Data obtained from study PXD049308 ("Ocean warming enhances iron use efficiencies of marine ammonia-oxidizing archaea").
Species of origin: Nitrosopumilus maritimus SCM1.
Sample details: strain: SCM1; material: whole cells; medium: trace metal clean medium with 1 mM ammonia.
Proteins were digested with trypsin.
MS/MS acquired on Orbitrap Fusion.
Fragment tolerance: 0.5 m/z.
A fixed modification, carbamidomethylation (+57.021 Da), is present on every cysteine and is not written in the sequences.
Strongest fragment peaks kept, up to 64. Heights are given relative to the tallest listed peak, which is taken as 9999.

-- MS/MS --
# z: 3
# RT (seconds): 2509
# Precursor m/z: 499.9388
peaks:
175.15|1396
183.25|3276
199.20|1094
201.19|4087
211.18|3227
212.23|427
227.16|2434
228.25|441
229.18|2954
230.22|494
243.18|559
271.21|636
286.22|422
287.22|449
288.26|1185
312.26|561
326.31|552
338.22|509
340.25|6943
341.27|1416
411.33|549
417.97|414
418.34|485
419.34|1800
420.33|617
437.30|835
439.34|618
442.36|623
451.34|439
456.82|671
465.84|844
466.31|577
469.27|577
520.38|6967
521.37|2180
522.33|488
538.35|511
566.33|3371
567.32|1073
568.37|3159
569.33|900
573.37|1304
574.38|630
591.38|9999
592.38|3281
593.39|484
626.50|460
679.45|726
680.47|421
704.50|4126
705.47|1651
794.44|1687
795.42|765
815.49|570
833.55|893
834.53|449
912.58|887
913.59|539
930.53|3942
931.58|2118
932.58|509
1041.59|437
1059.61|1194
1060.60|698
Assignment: VEPLEPEIATMLR, probability 99%
Precursor mass error: +2.5 ppm | Bonds covered: 11 of 12 | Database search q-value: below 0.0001 | Source protein: Elongation factor 2 (fusA, A9A4F5) | Precursor neutral mass: 1496.795 Da | Order taken from the database: V1-E2
Fragment matches:
y1	175.15
a2	201.19
b2-H2O	211.18
b2	229.18
y2-NH3	271.21
y2	288.26
b3	326.31
a4	411.33
y3	419.34
y3 M+1	420.33
b4	439.34
y8-H2O^2	456.82
y8^2	465.84
y4	520.38
y4 M+1	521.37
b5	568.37
b5 M+1	569.33
y5-H2O	573.37
y5	591.38
y5 M+1	592.38
y6	704.50
y6 M+1	705.47
b7	794.44
b7 M+1	795.42
y7-H2O	815.49
y7	833.55
y7 M+1	834.53
y8-H2O	912.58
y8-H2O M+1	913.59
y8	930.53
y8 M+1	931.58
y9-H2O	1041.59
y9	1059.61
y9 M+1	1060.60